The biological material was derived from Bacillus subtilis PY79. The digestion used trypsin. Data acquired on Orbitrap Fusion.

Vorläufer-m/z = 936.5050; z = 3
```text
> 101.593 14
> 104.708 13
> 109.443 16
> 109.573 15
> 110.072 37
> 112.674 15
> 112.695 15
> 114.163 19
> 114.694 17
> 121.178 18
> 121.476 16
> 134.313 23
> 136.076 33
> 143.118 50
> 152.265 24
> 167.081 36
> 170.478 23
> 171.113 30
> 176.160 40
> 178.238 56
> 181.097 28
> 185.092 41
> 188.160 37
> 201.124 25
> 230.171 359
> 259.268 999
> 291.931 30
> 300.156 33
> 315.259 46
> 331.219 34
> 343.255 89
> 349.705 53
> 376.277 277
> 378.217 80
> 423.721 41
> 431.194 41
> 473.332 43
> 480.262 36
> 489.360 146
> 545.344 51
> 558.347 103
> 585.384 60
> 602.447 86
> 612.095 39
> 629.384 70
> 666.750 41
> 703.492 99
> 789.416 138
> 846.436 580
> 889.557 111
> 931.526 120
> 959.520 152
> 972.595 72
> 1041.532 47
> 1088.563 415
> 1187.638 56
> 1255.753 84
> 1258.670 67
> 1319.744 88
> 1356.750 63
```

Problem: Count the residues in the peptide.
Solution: 22 amino acid residues.

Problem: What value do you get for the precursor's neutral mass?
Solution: That works out to 2806.493 Da: (m/z − 1.00728) × 3.

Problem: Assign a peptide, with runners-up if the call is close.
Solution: [+229.1629]-TLNAC[+57.0215]GIEVAETPSVM[+15.9949]GETLIK[+229.1629] (99%)

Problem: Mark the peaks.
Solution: internal-GI-CO = 143.118 | internal-PS-H2O = 167.081 | internal-GI = 171.113 | internal-PS = 185.092 | tag ion = 230.171 | internal-GIE = 300.156 | b1 = 331.219 | y1 = 376.277 | internal-PSVM[+15.9949] = 431.194 | y2 = 489.360 | b3 = 558.347 | y3 = 602.447 | b4 = 629.384 | y4 = 703.492 | b5 = 789.416 | b6 = 846.436 | y6 = 889.557 | a7 = 931.526 | b7 = 959.520 | y7-CH4SO = 972.595 | b8 = 1088.563 | b9 = 1187.638 | y10-CH4SO = 1255.753 | b10 = 1258.670 | y10 = 1319.744

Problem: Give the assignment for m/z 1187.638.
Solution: At m/z 1187.638: b9, corresponding to the first 9 residues (TLNACGIEV), charge 1+.